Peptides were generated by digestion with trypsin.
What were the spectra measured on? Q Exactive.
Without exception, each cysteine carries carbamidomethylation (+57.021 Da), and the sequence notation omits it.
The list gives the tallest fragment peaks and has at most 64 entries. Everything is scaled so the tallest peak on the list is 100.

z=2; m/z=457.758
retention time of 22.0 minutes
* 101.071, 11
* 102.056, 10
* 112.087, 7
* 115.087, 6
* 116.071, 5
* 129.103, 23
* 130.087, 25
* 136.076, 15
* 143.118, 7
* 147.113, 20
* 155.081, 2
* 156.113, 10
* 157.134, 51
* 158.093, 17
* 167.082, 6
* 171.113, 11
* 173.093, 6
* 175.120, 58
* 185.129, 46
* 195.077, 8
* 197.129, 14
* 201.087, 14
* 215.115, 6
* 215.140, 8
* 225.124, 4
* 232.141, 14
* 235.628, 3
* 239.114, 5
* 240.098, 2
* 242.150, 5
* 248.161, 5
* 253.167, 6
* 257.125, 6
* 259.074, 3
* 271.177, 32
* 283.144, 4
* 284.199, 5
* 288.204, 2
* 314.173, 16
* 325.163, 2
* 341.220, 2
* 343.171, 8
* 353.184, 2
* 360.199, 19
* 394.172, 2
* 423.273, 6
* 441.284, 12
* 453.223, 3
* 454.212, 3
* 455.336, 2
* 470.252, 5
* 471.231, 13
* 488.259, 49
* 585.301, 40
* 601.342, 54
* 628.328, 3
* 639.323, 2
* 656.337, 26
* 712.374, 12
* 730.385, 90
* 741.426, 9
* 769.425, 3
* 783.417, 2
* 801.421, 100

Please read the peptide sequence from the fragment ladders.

From precursor m/z 457.758 and charge 2+, the neutral mass comes to 913.501 Da.

y series, reading in from the C-terminus, initial value water plus a proton (19.018):
y1 175.120: +156.102 = R
y2 232.141: +57.021 = G
y3 360.199: +128.058 = Q
y4 488.259: +128.060 = Q
y5 601.342: +113.083 = L/I
y6 730.385: +129.043 = E
y7 801.421: +71.036 = A
Last y ion to MH+: 113.09 = L/I

Here is the b series, read from the N-terminus and starting from a proton (1.007):
b2 185.129: +184.122 = a gap, perhaps A + L/I
b3 314.173: +129.044 = E

The matched sequence, IAEIQQGR, has a theoretical mass of 913.498 Da. The masses do not tell L from I, so that choice is not read from the ladders.

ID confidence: almost certain, 99%
Peak labels: 101.07 = Imm-Q | 102.06 = Imm-E | 112.09 = Imm-R-NH3 | 157.13 = a2 | 158.09 = y1-NH3 | 173.09 = int. AE-CO | 175.12 = y1 | 185.13 = b2 | 201.09 = int. AE | 215.12 = y2-NH3 | 232.14 = y2 | 242.15 = int. IQ | 257.13 = int. QQ | 314.17 = b3 | 343.17 = y3-NH3 | 360.20 = y3 | 471.23 = y4-NH3 | 488.26 = y4 | 601.34 = y5 | 712.37 = y6-H2O | 730.39 = y6 | 783.42 = y7-H2O | 801.42 = y7